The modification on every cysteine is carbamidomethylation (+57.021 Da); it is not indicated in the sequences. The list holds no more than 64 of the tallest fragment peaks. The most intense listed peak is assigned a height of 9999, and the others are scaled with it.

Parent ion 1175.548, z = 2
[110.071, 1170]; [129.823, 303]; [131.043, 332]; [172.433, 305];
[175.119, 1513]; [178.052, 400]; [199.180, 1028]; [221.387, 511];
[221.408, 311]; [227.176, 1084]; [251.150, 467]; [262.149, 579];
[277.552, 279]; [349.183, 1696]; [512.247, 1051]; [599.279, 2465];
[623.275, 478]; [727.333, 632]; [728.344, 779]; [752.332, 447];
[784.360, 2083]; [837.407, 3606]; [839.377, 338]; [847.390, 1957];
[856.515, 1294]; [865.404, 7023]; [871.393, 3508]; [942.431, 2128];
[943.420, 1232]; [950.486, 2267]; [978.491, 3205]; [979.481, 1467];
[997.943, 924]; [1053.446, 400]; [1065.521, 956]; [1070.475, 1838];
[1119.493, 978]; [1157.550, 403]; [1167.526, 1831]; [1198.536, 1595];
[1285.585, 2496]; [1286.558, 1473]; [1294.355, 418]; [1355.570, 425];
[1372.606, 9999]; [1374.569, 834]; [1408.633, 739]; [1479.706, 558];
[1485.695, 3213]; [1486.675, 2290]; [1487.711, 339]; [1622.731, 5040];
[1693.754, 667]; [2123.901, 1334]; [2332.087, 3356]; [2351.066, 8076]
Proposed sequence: LLEGEDAHLSSQQASGQSYSSR [confident, 99%]
PTMs: none | Elemental formula: C96H152N30O39 | Calculated mass: 2349.0833 Da | Intensity explained: 67% | Bonds covered: 18 of 21 | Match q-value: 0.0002 | Organism: Homo sapiens | Order not fixed by the main ion series: G4-D6
Fragment annotation: 175.12 = y(1)+ | 262.15 = y(2)+ | 349.18 = y(3)+ | 512.25 = y(4)+ | 599.28 = y(5)+ | 727.33 = y(6)+ | 784.36 = y(7)+ | 871.39 = y(8)+ | 942.43 = y(9)+ | 1070.48 = y(10)+ | 1198.54 = y(11)+ | 1285.59 = y(12)+ | 1372.61 = y(13)+ | 1485.70 = y(14)+ | 1622.73 = y(15)+ | 847.39 = y(16)++ | 997.94 = y(19)++ | 2123.90 = y(20)+ | 227.18 = b(2)+ | 728.34 = b(7)+ | 865.40 = b(8)+ | 978.49 = b(9)+ | 1065.52 = b(10)+ | 1479.71 = b(14)+ | 1053.45 = y(10)-NH3+ | 1355.57 = y(13)-NH3+ | 199.18 = a(2)+ | 837.41 = a(8)+ | 251.15 = int HL | 110.07 = H immonium

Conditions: The proteins had been digested by trypsin. The measurements were made on Orbitrap Fusion. Processing: isotope clusters collapsed and converted to charge 1; other peaks left as measured.